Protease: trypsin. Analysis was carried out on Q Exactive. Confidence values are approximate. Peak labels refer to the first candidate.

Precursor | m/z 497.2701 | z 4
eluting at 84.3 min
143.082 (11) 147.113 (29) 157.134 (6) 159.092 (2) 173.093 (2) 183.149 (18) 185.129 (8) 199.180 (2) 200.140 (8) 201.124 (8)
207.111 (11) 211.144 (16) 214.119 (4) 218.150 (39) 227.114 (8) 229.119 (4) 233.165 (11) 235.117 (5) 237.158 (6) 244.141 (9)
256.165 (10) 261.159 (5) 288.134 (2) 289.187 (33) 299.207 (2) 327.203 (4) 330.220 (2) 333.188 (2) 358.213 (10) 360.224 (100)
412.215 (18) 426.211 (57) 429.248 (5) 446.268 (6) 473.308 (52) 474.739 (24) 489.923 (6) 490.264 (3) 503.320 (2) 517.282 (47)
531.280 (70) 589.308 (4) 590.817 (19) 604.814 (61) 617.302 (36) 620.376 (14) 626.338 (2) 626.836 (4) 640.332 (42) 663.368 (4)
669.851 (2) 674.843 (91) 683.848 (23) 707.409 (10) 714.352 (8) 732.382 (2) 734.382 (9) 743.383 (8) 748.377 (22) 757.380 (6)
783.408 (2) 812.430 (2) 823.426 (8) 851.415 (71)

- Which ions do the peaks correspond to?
  y1+ +K at 147.11 | y2+ +A at 218.15 | y3+ +A at 289.19 | y4+ +A at 360.22 | y5+ +I at 473.31 | y5++ at 237.16 | y6+ +F at 620.38 | y7+ +S at 707.41 | b2+ +SR at 244.14 | b5+ +PFE at 617.30 | b6+ +P at 714.35 | b7+ +H at 851.42 | b7++ at 426.21 | b8++ +P at 474.74 | b9++ +L at 531.28 | b10++ +F at 604.81 | b11++ +A at 640.33 | b12++ +S at 683.85 | b13++ +F at 757.38 | y2-H2O+ at 200.14 | y2-NH3+ at 201.12 | b2-NH3+ at 227.11 | b12-H2O++ at 674.84 | b13-H2O++ at 748.38 | a5+ at 589.31 | a7+ at 823.43 | int. AA at 143.08 | int. IA-CO at 157.13 | int. PL-CO at 183.15 | int. IA at 185.13 | int. PL at 211.14 | int. AAA at 214.12 | int. LF-CO at 233.17 | int. PH at 235.12 | int. IAA at 256.17 | int. LF at 261.16 | int. IAAA at 327.20 | int. PLF at 358.21 | int. PLFA at 429.25

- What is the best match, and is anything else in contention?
  SRPFEPHPLFASFIAAAK, probability 99%

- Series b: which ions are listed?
  b2, b5, b6, b7, b8, b9, b10, b11, b12 and b13.

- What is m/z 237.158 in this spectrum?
  The annotation at m/z 237.158 is y5++, which stands for the last 5 residues (IAAAK), charge 2+.

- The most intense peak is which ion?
  Peak m/z 360.224 -> y4+: the last 4 residues (AAAK), charge 1+.